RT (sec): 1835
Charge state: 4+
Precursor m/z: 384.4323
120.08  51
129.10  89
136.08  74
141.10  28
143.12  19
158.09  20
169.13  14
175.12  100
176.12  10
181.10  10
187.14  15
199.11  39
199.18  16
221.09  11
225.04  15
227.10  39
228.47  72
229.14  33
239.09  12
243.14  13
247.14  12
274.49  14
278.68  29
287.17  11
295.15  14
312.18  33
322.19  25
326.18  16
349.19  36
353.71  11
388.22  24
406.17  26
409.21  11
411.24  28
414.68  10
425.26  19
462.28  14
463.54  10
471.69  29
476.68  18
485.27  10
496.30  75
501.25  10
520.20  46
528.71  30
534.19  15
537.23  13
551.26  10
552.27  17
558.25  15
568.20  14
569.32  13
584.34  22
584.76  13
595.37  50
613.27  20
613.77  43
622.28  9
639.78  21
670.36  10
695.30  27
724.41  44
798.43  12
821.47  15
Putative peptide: KYGLNM[+15.9949]CRQCFR
Confidence in the match: high
PTMs: oxidation on M6; Molecular formula: C64H103N21O17S3; Monoisotopic mass: 1533.7003 Da; Precursor mass error: -0.1 ppm; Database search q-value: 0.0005; Protein match: Small ribosomal subunit protein uS14 (RPS29, P62273); Protein positions: 33-44; Protein's organism: Homo sapiens
Annotated peaks: {"imm(F)": 120.08, "imm(Y)": 136.08, "y1-17": 158.09, "y1": 175.12, "y1+i": 176.12, "y2": 322.19, "b3": 349.19, "b4": 462.28, "y7-17(2+)": 471.69, "y8-17(2+)": 528.71, "y8(2+)": 537.23, "y10-17(2+)": 613.77, "y10(2+)": 622.28, "y11-17(2+)": 695.30}

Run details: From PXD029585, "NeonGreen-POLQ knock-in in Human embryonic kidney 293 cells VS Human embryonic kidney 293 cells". This one is from Homo sapiens. Nuclear extracts (5 mg) immunoprecipitated with mNeonGreen-Trap magnetic agarose beads, on-bead trypsin/LysC digestion, C18 StageTip desalting; label-free nanoLC-MS/MS on Orbitrap Exploris 480. The proteins were cleaved with trypsin. Peptides were fragmented with HCD and the spectra were recorded on Orbitrap Exploris 480.